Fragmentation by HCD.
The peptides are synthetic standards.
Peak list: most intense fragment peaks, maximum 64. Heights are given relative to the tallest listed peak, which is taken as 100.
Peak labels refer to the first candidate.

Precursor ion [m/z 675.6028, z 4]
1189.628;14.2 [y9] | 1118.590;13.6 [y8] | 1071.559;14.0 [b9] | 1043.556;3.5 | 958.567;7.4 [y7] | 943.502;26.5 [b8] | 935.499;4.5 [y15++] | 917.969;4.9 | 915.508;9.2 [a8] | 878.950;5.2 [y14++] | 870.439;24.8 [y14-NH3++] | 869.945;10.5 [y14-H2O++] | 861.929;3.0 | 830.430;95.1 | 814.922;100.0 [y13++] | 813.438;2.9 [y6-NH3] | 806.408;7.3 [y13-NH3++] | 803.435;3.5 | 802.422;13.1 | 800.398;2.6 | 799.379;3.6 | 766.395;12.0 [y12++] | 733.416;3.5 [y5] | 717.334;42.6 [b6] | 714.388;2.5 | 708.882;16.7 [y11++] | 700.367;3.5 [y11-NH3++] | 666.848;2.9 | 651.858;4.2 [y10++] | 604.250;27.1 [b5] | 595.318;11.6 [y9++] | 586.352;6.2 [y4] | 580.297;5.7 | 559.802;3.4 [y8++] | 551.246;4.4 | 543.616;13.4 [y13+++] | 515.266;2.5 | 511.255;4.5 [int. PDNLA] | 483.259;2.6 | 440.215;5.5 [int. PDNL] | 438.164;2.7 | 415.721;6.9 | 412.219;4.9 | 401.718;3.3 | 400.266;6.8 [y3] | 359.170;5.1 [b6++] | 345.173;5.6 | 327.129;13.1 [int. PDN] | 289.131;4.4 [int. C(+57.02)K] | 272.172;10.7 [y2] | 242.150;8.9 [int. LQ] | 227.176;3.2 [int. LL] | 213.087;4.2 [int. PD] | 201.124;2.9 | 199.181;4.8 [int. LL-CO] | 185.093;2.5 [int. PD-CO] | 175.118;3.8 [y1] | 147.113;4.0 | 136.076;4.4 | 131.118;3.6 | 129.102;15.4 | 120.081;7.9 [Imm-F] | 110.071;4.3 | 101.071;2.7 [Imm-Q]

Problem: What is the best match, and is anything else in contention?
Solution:
1) TRAC(+57.02)DLLLQPDNLAC(+57.02)KPFWKPR (confident)

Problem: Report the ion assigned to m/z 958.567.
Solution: The ion y7 gives the peak at m/z 958.567; it corresponds to the last 7 residues (KPFWKPR), charge 1+.

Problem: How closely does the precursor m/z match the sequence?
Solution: m/z calculated: 675.6032. Resulting error: -0.6 ppm.